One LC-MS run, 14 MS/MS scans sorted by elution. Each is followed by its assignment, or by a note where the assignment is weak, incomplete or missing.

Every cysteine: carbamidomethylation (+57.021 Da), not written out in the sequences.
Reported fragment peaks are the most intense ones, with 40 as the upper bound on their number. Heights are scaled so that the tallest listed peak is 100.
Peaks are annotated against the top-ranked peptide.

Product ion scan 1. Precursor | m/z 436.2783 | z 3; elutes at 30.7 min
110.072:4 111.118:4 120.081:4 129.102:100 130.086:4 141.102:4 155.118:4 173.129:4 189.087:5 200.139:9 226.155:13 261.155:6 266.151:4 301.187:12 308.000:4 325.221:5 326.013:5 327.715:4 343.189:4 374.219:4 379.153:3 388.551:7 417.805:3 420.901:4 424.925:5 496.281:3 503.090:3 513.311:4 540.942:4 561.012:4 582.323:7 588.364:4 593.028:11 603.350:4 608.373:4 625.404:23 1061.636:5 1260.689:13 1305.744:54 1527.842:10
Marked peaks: 301.187 [y3 +PKG], 625.404 [y6 +PKV], 200.139 [b2 +KA], 608.373 [y6-NH3]
Top candidate: KAAKPSVPKVPKG [high, 90%]
Explained intensity: 13%
Stretches of unproven order: K1-A2, A3-V7, P8-V10, P11-G13

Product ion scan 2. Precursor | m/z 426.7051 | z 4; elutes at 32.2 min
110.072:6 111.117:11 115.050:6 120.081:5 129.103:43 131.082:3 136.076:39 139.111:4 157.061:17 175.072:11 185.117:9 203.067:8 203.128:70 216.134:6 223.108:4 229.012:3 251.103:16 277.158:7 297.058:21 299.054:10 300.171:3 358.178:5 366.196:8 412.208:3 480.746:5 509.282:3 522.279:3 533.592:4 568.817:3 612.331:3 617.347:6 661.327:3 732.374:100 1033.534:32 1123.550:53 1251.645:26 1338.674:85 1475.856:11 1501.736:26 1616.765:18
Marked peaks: 732.374 [y6], 480.746 [y8++ +LD], 1123.550 [y9 +Y], 1251.645 [y10 +K], 1338.674 [y11 +S], 1501.736 [y12 +Y], 1616.765 [y13 +D], 203.067 [b2 +SD], 358.178 [y6-NH3++], 661.327 [y11-NH3++], 175.072 [a2], 216.134 [int(SK)], 223.108 [int(YS-CO)], 251.103 [int(YS)], 136.076 [Y immonium]
Top candidate: SDYSKYLDSRRAQD [very high, 99%]
Explained intensity: 58%
Stretches of unproven order: L7-D8, S9-D14

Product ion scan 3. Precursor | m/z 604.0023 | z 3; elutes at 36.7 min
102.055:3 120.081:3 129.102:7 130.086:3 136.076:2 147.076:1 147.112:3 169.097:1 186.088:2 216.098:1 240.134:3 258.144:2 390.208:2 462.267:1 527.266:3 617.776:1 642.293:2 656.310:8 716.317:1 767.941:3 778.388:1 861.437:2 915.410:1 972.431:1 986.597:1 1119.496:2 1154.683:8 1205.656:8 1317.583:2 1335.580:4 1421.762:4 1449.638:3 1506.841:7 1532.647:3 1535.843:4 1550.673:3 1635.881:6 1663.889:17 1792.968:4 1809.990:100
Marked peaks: 147.112 [y1 +K], 986.597 [y8], 1154.683 [y10 +PA], 527.266 [b5], 656.310 [b6 +E], 1421.762 [b13], 1663.889 [b15 +LE], 129.102 [y1-H2O], 130.086 [y1-NH3], 258.144 [y2-H2O], 1635.881 [y15-H2O], 1809.990 [p], 102.055 [E immonium]
Top candidate: RNANAEPAVQRTLLEK [high, 90%]
Explained intensity: 71%
From protein: CD99 antigen (CD99, P14209)
Location: 170-185
Stretches of unproven order: R1-A5, P7-A8, V9-L13, L14-E15

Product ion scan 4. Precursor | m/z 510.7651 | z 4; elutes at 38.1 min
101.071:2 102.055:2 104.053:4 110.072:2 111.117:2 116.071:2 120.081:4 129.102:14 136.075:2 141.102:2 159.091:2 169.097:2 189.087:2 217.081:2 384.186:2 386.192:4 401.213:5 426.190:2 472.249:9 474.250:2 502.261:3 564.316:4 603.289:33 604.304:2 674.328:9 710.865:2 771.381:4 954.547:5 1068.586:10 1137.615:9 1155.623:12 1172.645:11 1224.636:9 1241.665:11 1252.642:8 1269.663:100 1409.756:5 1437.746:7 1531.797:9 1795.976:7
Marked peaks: 401.213 [y3 +PRE], 472.249 [y4 +A], 603.289 [y5 +M], 674.328 [y6 +A], 771.381 [y7 +P], 386.192 [y7++], 954.547 [b8], 1068.586 [b9 +N], 1155.623 [b10 +S], 1269.663 [b11 +N], 1437.746 [b13 +PA], 384.186 [y3-NH3], 1137.615 [b10-H2O], 1252.642 [b11-NH3], 710.865 [b13-NH3++], 1241.665 [a11], 1409.756 [a13], 141.102 [int(PA-CO)], 169.097 [int(PA)], 101.071 [Q immonium], 102.055 [E immonium], 104.053 [M immonium]
Top candidate: RLELQRSANSNPAMAPRE [high, 90%]
Explained intensity: 75%
Stretches of unproven order: R1-A8, P16-E18

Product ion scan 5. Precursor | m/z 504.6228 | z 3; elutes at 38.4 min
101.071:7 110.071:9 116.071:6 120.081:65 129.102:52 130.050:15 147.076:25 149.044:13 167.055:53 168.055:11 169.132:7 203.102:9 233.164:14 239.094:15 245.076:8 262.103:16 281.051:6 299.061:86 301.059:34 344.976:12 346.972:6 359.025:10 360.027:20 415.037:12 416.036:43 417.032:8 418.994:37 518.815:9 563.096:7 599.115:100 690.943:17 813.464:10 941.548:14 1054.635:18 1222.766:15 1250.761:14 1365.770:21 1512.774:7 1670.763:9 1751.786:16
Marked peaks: 147.076 [y1 +Q], 262.103 [y2 +D], 813.464 [b8], 941.548 [b9 +K], 1054.635 [b10 +L], 1250.761 [b12 +PV], 1365.770 [b13 +D], 130.050 [y1-NH3], 245.076 [y2-NH3], 518.815 [b10-H2O++], 1222.766 [a12], 101.071 [Q immonium]
Top candidate: GRKDAATIKLPVDQ [high, 90%]
Explained intensity: 20%
From protein: Triple QxxK/R motif-containing protein (TRIQK, Q629K1)
Location: 2-15
Stretches of unproven order: G1-I8, P11-V12

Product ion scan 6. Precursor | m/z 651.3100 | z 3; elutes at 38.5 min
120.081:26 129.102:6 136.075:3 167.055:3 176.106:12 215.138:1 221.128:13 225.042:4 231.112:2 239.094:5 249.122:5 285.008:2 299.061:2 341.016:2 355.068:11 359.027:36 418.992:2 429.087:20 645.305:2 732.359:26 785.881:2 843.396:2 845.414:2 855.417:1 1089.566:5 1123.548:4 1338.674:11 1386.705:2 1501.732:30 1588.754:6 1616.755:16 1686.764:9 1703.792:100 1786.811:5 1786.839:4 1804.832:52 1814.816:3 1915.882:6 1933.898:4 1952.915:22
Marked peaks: 1123.548 [y9], 1338.674 [y11 +SK], 1501.732 [y12 +Y], 1616.755 [y13 +D], 1703.792 [y14 +S], 1804.832 [y15 +T], 249.122 [b2 +FT], 1686.764 [y14-NH3], 843.396 [y14-H2O++], 1786.839 [y15-H2O], 231.112 [b2-H2O], 221.128 [a2], 645.305 [p-H2O+++], 120.081 [F immonium], 136.075 [Y immonium]
Top candidate: FTSDYSKYLDSRRAQD [high, 90%]
Explained intensity: 59%
Stretches of unproven order: S6-K7, Y8-D16

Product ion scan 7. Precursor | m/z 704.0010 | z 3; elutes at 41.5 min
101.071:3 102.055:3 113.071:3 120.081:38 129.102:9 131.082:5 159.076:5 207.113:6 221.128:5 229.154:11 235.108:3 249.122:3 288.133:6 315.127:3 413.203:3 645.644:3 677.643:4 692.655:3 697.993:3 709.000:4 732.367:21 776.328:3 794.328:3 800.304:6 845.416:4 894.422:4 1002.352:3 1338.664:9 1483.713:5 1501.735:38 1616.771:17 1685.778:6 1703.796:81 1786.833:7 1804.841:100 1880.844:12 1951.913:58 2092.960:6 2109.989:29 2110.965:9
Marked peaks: 732.367 [y6], 1338.664 [y11], 1501.735 [y12 +Y], 1616.771 [y13 +D], 1703.796 [y14 +S], 1804.841 [y15 +T], 1951.913 [y16 +F], 159.076 [b2 +GT], 315.127 [y3-H2O], 1483.713 [y12-H2O], 1685.778 [y14-H2O], 1786.833 [y15-H2O], 288.133 [b3-H2O], 131.082 [a2], 697.993 [p-H2O+++], 2109.989 [p], 221.128 [int(TF-CO)], 249.122 [int(TF)], 101.071 [Q immonium], 120.081 [F immonium]
Top candidate: GTFTSDYSKYLDSRRAQD [high, 90%]
Explained intensity: 82%
Stretches of unproven order: G1-T2, S8-D12, S13-D18

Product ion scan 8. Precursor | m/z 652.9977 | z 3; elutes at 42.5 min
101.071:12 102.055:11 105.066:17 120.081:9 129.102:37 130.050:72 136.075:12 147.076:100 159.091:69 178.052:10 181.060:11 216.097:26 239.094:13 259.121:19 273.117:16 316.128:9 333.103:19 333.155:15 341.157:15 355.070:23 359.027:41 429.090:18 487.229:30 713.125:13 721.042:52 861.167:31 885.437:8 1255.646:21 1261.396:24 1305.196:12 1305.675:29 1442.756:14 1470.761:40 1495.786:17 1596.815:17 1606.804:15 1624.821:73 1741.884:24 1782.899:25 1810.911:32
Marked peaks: 147.076 [y1 +Q], 333.155 [y2 +W], 487.229 [y4 +PG], 1741.884 [y16], 216.097 [b2 +SQ], 273.117 [b3 +G], 885.437 [b8], 1470.761 [b14], 1624.821 [b16 +PG], 1810.911 [b17 +W], 130.050 [y1-NH3], 316.128 [y2-NH3], 1606.804 [b16-H2O], 1442.756 [a14], 1782.899 [a17], 341.157 [int(PGW)], 101.071 [Q immonium], 102.055 [E immonium], 159.091 [W immonium]
Top candidate: SQGLVDREKGLSAEPGWQ [high, 90%]
Explained intensity: 58%
From protein: Chromogranin-A (CHGA, P10645)
Location: 207-224
Stretches of unproven order: S1-Q2, L4-E8, K9-E14, P15-G16

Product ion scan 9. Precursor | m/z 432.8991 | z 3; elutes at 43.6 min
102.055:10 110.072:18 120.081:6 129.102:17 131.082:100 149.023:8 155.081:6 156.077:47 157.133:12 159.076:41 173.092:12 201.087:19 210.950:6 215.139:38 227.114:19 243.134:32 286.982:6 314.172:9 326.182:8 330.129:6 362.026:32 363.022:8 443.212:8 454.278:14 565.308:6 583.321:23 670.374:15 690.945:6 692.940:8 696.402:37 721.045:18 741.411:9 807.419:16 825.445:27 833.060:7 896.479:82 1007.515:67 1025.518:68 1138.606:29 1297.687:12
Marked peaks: 156.077 [y1 +H], 227.114 [y2 +A], 326.182 [y3 +V], 454.278 [y4 +K], 583.321 [y5 +E], 696.402 [y6 +L], 825.445 [y7 +E], 896.479 [y8 +A], 1025.518 [y9 +E], 1138.606 [y10 +I], 159.076 [b2 +SA], 565.308 [y5-H2O], 1007.515 [y9-H2O], 131.082 [a2], 173.092 [int(EA-CO)], 201.087 [int(EA)], 215.139 [int(IE-CO)], 243.134 [int(IE)], 314.172 [int(AIE)], 330.129 [int(EAE)], 443.212 [int(IEAE)], 102.055 [E immonium], 110.072 [H immonium]
Top candidate: SAIEAELEKVAH [very high, 99%]
Explained intensity: 79%
Stretches of unproven order: S1-A2

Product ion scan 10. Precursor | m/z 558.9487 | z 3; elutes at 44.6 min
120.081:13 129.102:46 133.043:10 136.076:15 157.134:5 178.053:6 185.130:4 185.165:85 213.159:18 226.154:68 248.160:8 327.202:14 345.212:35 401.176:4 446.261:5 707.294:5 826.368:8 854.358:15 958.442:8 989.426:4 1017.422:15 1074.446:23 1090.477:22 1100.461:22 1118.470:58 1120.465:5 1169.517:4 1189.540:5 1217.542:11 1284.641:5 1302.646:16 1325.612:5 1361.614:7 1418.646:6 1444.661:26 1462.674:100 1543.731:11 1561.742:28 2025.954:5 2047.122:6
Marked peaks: 248.160 [y2 +KT], 345.212 [y3 +P], 446.261 [y4 +T], 1302.646 [y11], 1462.674 [y12 +C], 1561.742 [y13 +V], 213.159 [b2 +LV], 327.202 [y3-H2O], 1284.641 [y11-H2O], 1444.661 [y12-H2O], 1543.731 [y13-H2O], 185.165 [a2], 226.154 [int(PK)], 120.081 [F immonium], 133.043 [C(cam) immonium], 136.076 [Y immonium]
Top candidate: LVCGERGFFYTPKT [high, 90%]
Explained intensity: 60%
Stretches of unproven order: G4-Y10, K13-T14

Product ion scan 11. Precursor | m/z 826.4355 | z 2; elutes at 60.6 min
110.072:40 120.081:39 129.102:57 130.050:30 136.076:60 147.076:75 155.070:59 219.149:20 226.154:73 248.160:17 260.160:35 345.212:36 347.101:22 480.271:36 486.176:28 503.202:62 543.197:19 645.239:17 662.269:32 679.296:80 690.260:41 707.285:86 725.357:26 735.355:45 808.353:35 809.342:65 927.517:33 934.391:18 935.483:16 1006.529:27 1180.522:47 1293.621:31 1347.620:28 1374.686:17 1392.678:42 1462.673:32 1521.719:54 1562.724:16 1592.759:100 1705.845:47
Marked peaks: 147.076 [y1 +Q], 260.160 [y2 +L], 927.517 [y9], 725.357 [b9], 935.483 [b11 +PL], 1006.529 [b12 +A], 130.050 [y1-NH3], 1374.686 [b16-H2O]
Top candidate: GGPGAGSLQPLALEGSLQ [high, 90%]
Explained intensity: 16%
From protein: Insulin (INS, P01308)
Location: 70-87
Stretches of unproven order: G1-Q9, P10-L11, L13-S16

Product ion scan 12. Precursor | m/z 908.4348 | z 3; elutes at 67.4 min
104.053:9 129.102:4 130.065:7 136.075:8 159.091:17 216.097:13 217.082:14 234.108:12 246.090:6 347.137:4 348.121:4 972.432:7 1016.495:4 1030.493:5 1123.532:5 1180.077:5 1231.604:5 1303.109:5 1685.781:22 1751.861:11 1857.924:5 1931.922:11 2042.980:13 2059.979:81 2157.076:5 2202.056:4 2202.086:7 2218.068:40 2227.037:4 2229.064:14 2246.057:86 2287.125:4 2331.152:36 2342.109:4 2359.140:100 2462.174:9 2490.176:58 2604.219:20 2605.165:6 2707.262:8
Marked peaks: 234.108 [y2 +NT], 1751.861 [y14], 972.432 [b8], 1685.781 [b14], 1931.922 [b16 +FV], 2059.979 [b17 +Q], 1030.493 [b17++], 2246.057 [b18 +W], 1123.532 [b18++], 2359.140 [b19 +L], 1180.077 [b19++], 2490.176 [b20 +M], 2604.219 [b21 +N], 216.097 [y2-H2O], 217.082 [y2-NH3], 347.137 [y3-H2O], 348.121 [b3-H2O], 2342.109 [b19-NH3], 2218.068 [a18], 2331.152 [a19], 2462.174 [a20], 246.090 [int(MN)], 104.053 [M immonium], 136.075 [Y immonium], 159.091 [W immonium]
Top candidate: SDYSKYLDSRRAQDFVQWLMNT [high, 90%]
Explained intensity: 86%
Stretches of unproven order: S1-D8, S9-D14, F15-V16

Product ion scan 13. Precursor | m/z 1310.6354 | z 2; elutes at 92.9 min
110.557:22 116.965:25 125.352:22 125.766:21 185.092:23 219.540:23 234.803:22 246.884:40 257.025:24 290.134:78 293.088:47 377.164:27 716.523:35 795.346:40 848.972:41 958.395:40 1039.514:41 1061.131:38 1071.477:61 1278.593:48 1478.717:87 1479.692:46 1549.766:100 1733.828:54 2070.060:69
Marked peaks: 290.134 [y3 +PSS], 377.164 [y4 +S], 1549.766 [y14], 958.395 [b9], 1071.477 [b10 +L]
Top candidate: SDPSEELEALASLLQELRDFSPSS [low, 60%]

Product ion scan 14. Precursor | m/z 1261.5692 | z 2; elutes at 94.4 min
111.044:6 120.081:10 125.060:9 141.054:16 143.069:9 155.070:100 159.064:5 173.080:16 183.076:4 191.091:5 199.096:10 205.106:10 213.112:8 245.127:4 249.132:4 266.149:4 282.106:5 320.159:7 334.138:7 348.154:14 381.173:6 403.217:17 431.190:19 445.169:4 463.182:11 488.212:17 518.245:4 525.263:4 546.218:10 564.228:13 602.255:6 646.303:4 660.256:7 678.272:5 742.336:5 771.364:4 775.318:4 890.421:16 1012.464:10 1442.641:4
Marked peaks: 403.217 [y4], 518.245 [y5 +D], 646.303 [y6 +Q], 890.421 [y8 +PF], 348.154 [b3 +(+42.01)-SAF], 463.182 [b4 +D], 564.228 [b5 +T], 678.272 [b6 +N], 775.318 [b7 +P], 183.076 [b2-H2O], 445.169 [b4-H2O], 546.218 [b5-H2O], 660.256 [b6-H2O], 320.159 [a3], 334.138 [int(AFD)], 431.190 [int(PFAD)], 488.212 [int(PFQD)], 525.263 [int(PVDVN)], 120.081 [F immonium]
Top candidate: (+42.01)-SAFDTNPFADPVDVNPFQDPSVT [high, 90%]
Explained intensity: 42%
Stretches of unproven order: S1-F3, F8-N15, P16-F17, P20-T23

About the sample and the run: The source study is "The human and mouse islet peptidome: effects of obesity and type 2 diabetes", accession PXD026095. Species in the dataset: Homo sapiens and Mus musculus. Which protease was used? None; the peptides were measured undigested. The instrument was Q Exactive.